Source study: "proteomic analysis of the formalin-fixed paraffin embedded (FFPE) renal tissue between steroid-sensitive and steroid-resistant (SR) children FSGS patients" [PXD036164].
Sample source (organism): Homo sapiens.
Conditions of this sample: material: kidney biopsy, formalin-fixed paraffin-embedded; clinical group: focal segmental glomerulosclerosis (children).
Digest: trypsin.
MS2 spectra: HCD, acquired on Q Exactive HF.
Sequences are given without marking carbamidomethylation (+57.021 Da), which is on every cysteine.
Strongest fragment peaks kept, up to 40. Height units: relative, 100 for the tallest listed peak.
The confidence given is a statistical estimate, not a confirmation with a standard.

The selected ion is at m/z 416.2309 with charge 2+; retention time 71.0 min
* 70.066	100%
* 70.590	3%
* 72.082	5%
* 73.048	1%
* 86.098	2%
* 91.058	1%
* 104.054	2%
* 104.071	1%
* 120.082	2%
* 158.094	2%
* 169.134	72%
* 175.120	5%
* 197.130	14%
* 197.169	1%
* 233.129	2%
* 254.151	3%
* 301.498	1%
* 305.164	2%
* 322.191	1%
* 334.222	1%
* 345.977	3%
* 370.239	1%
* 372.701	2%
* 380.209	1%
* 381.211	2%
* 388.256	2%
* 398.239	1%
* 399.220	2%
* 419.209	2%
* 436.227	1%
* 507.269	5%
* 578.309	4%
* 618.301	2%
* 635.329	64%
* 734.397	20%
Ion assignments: 175.120 -> y1 | 322.191 -> y2 | 436.227 -> y3 | 507.269 -> y4 | 578.309 -> y5 | 635.329 -> y6 | 734.397 -> y7 | 197.130 -> b2 | 254.151 -> b3 | 158.094 -> y1-NH3 | 305.164 -> y2-NH3 | 419.209 -> y3-NH3 | 618.301 -> y6-NH3 | 169.134 -> a2 | 70.066 -> Imm-P | 72.082 -> Imm-V | 120.082 -> Imm-F
Candidates, best first:
- PVGAANFR	0.99
Chemical formula: C37H58N12O10
Calculated mass: 830.4399 Da
Mass error: +8.8 ppm
Share of listed intensity explained: 91%
Cleavages seen: 7 of 7
Protein: Alpha-enolase (ENO1, P06733)
Location: 172-179
Cleavage: one end was not made by the enzyme
Stretches of unproven order: none